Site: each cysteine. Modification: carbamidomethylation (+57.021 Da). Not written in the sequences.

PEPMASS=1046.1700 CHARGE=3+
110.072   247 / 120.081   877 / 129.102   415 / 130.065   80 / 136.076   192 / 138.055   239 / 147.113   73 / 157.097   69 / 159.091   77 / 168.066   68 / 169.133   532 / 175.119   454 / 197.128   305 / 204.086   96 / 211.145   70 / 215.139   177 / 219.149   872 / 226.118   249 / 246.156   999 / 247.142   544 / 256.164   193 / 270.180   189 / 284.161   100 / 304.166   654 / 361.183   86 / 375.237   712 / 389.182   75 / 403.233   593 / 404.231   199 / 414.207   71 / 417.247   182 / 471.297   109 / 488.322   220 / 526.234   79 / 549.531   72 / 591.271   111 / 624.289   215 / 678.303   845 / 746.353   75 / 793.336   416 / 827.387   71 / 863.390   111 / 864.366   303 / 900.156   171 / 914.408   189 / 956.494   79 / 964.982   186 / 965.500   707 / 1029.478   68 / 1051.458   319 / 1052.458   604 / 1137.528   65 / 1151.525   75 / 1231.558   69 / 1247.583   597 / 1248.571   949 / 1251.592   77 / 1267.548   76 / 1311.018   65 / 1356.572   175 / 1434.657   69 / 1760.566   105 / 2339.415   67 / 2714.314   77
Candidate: FVGVIPQYHSSVNSAGSSAPVSTAN[Deamidated]STEDAR
Assignment confidence: 0.85
Modified residues: deamidation on N25
Formula: C133H206N38O50
Explained intensity: 69%
Bonds covered: 13 of 30
Protein: Raftlin (RFTN1, Q14699)
Location: 158-188
Taxon: Homo sapiens
Neutral mass: 3135.488 Da
Annotated peaks:
* 110.072 = imm H
* 120.081 = imm F
* 129.102 = int VG-28
* 136.076 = imm Y
* 157.097 = int VG
* 169.133 = int PV-28
* 175.119 = y1
* 197.128 = int PV
* 211.145 = int IP
* 219.149 = a2
* 226.118 = int PQ
* 246.156 = y2
* 247.142 = b2
* 256.164 = int VGV
* 270.180 = int GVI
* 284.161 = int PVS
* 304.166 = b3
* 361.183 = y3
* 375.237 = a4
* 389.182 = int PQY
* 403.233 = b4
* 591.271 = y5
* 678.303 = y6
* 793.336 = y7
* 864.366 = y8
* 1052.458 = y10
* 1151.525 = y11
* 1248.571 = y12

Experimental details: The biological source of the sample is Homo sapiens. Sample conditions: material: peripheral blood mononuclear cells; treatment: inflammatory stimulation; extract: nuclear proteins; method: Q Exactive LC-MS/MS. For digestion, trypsin was used. Precursor fragmentation: HCD.